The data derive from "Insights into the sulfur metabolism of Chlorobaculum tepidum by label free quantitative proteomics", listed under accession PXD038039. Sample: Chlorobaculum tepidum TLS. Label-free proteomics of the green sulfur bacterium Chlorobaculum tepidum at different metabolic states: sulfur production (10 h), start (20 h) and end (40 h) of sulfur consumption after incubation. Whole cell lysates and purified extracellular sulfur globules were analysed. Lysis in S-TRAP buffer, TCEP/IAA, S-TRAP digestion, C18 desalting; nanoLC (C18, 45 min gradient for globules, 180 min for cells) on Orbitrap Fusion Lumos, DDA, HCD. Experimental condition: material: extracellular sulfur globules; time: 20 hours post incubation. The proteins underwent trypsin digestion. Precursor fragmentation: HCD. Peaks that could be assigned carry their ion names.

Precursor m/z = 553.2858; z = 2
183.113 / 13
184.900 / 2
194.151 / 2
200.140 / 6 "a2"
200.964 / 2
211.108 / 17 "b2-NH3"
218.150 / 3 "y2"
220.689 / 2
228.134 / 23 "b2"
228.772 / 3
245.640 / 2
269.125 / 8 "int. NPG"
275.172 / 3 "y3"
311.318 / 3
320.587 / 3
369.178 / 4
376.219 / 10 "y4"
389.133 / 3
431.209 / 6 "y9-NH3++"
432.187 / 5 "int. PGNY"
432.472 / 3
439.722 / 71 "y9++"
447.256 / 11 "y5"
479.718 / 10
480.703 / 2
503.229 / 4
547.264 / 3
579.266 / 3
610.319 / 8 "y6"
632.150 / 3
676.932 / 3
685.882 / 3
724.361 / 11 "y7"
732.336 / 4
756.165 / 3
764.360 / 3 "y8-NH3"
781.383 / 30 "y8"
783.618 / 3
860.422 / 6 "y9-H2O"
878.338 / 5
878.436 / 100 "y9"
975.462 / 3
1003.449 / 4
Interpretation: INPGNYATGAK
Probability correct: 99%
Other candidates: -
Modified residues: none
Elemental formula: C48H76N14O16
Precursor error: +0.6 ppm
Cleavages seen: 8 of 10
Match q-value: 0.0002
Protein match: 4-hydroxy-3-methylbut-2-en-1-yl diphosphate synthase (flavodoxin) (ispG, Q8KG23)
Location: 177-187
Organism: Chlorobaculum tepidum